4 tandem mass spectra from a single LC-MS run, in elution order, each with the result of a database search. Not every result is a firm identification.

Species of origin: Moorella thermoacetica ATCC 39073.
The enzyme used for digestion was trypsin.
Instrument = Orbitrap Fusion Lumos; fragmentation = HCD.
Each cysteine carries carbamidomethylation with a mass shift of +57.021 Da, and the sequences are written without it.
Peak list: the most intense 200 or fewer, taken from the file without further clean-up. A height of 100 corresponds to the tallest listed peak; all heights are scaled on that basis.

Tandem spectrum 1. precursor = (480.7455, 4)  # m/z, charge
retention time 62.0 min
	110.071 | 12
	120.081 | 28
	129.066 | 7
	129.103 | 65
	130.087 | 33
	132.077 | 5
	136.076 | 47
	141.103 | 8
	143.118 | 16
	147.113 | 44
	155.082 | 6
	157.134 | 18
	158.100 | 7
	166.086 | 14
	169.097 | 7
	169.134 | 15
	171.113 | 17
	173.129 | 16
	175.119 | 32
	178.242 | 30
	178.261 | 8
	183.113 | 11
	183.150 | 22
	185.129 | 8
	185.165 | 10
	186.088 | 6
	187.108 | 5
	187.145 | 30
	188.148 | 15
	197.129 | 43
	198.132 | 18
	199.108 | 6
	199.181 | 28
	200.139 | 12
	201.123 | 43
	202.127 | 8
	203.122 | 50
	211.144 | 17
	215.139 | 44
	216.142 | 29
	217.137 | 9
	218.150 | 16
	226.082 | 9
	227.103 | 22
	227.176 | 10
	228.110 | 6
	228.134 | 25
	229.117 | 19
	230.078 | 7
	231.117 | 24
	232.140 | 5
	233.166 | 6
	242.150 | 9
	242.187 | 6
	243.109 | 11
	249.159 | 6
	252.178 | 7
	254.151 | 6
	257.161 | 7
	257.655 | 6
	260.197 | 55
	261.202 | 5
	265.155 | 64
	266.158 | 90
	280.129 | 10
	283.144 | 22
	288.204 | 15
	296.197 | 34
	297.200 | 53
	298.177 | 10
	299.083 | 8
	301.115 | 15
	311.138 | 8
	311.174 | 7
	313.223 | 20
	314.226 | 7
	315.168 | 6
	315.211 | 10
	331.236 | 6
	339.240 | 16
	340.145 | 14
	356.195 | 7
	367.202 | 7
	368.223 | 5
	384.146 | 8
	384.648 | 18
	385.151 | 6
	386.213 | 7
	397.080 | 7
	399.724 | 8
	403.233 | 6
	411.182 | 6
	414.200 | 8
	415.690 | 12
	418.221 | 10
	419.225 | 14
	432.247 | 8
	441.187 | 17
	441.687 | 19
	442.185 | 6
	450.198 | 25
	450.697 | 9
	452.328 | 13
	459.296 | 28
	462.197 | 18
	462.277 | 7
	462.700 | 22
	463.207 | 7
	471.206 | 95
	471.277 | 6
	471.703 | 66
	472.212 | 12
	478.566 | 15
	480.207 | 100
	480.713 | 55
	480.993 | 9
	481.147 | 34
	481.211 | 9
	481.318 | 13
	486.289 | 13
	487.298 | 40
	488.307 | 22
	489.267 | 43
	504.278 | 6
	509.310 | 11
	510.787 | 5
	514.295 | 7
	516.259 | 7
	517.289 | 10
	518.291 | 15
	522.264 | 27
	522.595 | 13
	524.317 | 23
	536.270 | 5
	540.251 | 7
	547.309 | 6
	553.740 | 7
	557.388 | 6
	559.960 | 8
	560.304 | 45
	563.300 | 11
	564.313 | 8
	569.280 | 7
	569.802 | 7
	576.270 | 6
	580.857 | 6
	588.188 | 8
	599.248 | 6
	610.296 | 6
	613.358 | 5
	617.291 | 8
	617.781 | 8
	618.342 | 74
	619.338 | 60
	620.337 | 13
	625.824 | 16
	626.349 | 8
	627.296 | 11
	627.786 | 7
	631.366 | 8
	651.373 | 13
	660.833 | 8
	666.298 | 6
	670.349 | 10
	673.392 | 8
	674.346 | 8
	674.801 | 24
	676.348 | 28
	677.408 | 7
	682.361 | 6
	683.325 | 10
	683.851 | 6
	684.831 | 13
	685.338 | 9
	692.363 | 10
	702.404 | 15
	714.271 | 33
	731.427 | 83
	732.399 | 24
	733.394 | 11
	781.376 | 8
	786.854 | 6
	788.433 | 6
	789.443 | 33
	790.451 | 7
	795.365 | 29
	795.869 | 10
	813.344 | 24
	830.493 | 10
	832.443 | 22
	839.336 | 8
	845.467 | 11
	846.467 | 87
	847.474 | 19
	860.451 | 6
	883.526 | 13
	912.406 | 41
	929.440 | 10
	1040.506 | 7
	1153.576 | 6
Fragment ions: {"147.113": "y1", "218.150": "y2", "331.236": "y3", "459.296": "y5", "684.831": "y13++", "522.264": "y15+++", "559.960": "y16+++", "243.109": "b2", "356.195": "b3", "540.251": "b9++", "617.291": "b11++", "674.801": "b12++", "795.365": "b15++", "129.103": "y1-H2O", "130.087": "y1-NH3", "200.139": "y2-H2O", "201.123": "y2-NH3", "313.223": "y3-H2O", "226.082": "b2-NH3", "786.854": "b15-NH3++", "202.127": "y2-NH3 13C", "314.226": "y3-H2O 13C", "522.595": "y15+++ 13C", "685.338": "y13++ 13C", "795.869": "b15++ 13C"}
Assignment: NQLPVTEMKPGDIGAIAK, carrying a calcium ion in place of two protons (+37.947 Da) at an undetermined site
Confidence in the match: about even, 40%

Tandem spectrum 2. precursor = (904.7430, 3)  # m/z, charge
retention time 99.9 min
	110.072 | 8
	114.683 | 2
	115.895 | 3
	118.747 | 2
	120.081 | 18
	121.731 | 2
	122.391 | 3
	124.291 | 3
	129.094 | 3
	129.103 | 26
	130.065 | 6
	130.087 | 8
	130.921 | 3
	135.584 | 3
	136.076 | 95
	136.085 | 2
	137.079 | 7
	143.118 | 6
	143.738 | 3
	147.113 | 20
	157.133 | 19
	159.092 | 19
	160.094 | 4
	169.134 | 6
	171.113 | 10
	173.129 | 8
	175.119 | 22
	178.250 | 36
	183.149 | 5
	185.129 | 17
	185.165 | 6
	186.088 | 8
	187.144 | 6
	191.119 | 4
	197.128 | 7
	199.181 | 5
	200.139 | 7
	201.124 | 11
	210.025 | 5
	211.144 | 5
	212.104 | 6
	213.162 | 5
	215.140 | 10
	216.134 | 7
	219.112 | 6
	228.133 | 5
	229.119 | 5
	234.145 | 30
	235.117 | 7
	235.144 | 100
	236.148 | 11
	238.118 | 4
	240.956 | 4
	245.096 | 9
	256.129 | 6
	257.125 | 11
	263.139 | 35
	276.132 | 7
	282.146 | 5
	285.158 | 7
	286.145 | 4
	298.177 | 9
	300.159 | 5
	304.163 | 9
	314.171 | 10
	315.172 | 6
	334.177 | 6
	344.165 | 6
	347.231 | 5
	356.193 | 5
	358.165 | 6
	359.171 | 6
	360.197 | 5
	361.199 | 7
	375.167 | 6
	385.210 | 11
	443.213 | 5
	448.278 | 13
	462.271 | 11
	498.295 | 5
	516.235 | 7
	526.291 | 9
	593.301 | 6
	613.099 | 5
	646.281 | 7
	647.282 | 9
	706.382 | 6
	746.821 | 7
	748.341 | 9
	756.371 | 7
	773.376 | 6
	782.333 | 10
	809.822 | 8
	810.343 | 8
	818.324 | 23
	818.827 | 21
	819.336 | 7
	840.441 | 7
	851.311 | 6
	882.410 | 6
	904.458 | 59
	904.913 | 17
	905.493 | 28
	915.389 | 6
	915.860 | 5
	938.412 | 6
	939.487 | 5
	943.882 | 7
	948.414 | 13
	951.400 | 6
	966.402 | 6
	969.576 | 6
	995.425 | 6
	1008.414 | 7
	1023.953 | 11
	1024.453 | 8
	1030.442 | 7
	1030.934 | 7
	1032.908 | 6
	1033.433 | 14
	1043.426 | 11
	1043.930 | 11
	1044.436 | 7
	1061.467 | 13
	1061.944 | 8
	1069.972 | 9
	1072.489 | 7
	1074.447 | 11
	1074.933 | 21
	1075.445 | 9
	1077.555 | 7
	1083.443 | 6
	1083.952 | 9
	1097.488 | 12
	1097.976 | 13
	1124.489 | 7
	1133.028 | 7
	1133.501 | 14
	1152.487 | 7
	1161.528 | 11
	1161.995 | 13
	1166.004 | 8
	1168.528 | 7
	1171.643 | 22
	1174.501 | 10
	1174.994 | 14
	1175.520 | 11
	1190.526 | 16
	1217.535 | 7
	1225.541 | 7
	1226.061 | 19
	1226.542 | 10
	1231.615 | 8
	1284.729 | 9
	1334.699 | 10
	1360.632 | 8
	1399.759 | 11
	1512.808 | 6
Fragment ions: {"147.113": "y1", "234.145": "y2", "347.231": "y3", "448.278": "y4", "1023.953": "y18++", "1097.488": "y19++", "1225.541": "y22++", "263.139": "b2", "334.177": "b3", "129.103": "y1-H2O", "130.087": "y1-NH3", "216.134": "y2-H2O", "1124.489": "y20-NH3++", "235.144": "a2", "257.125": "internal ANA", "276.132": "internal AFG", "285.158": "internal VAN", "356.193": "internal VANA", "120.081": "F immonium", "136.076": "Y immonium", "137.079": "Y immonium 13C", "236.148": "a2 13C", "1024.453": "y18++ 13C"}
Assignment: YVANAFGYYNVGYDEATQTVTISK with a calcium ion in place of two protons (+37.947 Da) (unlocalised)
Confidence in the match: about even, 40%

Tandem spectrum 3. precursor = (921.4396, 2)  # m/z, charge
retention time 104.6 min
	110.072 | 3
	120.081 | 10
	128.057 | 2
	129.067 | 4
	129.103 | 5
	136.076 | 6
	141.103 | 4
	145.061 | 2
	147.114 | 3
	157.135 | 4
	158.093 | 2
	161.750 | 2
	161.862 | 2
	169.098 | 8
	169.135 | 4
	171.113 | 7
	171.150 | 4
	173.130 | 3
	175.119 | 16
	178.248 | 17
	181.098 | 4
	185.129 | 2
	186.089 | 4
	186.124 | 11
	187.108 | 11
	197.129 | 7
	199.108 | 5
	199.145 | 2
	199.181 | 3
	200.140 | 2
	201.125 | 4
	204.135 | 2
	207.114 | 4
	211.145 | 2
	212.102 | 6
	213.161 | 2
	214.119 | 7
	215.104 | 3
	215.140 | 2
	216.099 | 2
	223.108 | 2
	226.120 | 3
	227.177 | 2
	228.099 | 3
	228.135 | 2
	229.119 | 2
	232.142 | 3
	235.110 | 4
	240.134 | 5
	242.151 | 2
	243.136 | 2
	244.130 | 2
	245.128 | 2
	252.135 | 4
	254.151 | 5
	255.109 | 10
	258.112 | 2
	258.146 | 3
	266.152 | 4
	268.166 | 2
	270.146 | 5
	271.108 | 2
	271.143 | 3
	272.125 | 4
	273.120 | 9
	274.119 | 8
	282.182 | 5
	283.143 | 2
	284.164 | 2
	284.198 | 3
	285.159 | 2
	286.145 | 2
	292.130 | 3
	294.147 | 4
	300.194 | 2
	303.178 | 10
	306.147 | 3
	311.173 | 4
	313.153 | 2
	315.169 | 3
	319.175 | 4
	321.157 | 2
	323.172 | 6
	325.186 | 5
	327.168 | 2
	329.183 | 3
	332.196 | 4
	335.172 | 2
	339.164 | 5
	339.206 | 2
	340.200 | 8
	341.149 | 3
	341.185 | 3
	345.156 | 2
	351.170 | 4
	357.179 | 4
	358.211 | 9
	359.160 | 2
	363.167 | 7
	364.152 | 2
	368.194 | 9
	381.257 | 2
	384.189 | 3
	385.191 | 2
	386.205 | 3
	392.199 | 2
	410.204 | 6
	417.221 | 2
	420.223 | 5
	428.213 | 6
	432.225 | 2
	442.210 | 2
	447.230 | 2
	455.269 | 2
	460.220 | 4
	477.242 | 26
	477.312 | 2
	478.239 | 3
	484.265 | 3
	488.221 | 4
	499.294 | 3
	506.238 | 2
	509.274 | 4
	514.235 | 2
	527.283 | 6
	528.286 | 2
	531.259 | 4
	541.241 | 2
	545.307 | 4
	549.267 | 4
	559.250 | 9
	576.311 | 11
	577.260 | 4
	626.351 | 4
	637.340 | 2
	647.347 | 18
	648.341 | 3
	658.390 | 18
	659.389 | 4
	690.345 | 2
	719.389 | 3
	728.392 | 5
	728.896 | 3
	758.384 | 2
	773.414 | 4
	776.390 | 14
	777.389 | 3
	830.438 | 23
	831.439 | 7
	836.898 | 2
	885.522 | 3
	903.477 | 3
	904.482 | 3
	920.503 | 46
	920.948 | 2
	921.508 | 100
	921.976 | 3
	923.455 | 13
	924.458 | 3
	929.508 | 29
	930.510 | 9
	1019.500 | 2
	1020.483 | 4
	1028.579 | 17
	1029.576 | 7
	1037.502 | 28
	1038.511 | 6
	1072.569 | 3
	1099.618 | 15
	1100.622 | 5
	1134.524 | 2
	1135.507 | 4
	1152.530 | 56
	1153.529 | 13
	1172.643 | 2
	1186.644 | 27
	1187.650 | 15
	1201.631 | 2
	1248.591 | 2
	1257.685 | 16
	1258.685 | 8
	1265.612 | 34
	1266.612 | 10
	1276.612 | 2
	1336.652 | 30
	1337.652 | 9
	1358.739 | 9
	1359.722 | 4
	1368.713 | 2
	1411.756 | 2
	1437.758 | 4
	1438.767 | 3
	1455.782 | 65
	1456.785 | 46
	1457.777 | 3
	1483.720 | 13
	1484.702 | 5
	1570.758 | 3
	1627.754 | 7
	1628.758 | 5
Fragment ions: {"175.119": "y1", "232.142": "y2", "319.175": "y3", "420.223": "y4", "477.242": "y5", "576.311": "y6", "647.347": "y7", "776.390": "y8", "923.455": "y9", "1037.502": "y10", "1152.530": "y11", "1265.612": "y12", "1336.652": "y13", "1483.720": "y14", "1570.758": "y15", "215.104": "b2", "272.125": "b3", "359.160": "b4", "577.260": "b6", "690.345": "b7", "158.093": "y1-NH3", "460.220": "y5-NH3", "758.384": "y8-H2O", "1019.500": "y10-H2O", "1020.483": "y10-NH3", "1134.524": "y11-H2O", "1135.507": "y11-NH3", "1248.591": "y12-NH3", "341.149": "b4-H2O", "559.250": "b6-H2O", "187.108": "a2", "244.130": "a3", "549.267": "a6", "228.135": "internal AVG", "240.134": "internal VGT-H2O", "258.146": "internal VGT", "274.119": "internal GSF-H2O", "292.130": "internal GSF", "306.147": "internal SFA", "329.183": "internal AVGT", "332.196": "internal FAI", "357.179": "internal EAVG", "363.167": "internal GSFA", "120.081": "F immonium", "777.389": "y8 13C", "924.458": "y9 13C", "1038.511": "y10 13C", "1153.529": "y11 13C", "1266.612": "y12 13C", "1337.652": "y13 13C"}
Assignment: N[Deamidated]VGSFAIDNFEAVGTSGR
Confidence in the match: highly likely, 90%
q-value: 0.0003

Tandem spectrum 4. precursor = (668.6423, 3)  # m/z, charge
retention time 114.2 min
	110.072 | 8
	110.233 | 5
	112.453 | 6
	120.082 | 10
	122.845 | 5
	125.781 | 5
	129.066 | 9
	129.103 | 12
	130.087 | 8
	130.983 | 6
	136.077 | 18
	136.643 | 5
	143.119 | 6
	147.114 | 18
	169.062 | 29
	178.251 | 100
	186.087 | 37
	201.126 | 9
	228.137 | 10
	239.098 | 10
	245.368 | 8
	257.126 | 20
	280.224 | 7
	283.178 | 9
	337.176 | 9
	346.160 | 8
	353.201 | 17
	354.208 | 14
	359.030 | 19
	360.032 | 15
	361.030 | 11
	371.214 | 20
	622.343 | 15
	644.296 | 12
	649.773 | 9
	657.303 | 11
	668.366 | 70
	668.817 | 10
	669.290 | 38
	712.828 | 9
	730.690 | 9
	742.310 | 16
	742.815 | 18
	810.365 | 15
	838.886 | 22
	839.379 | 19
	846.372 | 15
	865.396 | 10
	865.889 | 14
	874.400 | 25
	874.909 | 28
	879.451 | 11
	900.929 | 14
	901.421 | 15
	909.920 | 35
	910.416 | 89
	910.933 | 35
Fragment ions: {"147.114": "y1", "879.451": "y8", "810.365": "y14++", "838.886": "y15++", "874.400": "y16++", "909.920": "y17++", "186.087": "b2", "257.126": "b3", "129.103": "y1-H2O", "130.087": "y1-NH3", "865.396": "y16-H2O++", "865.889": "y16-NH3++", "900.929": "y17-H2O++", "169.062": "b2-NH3", "120.082": "F immonium", "874.909": "y16++ 13C"}
Assignment: GQAAGDLMITESAAEVFQK with a potassium ion in place of a proton (+37.956 Da); the site is not settled
Confidence in the match: about even, 40%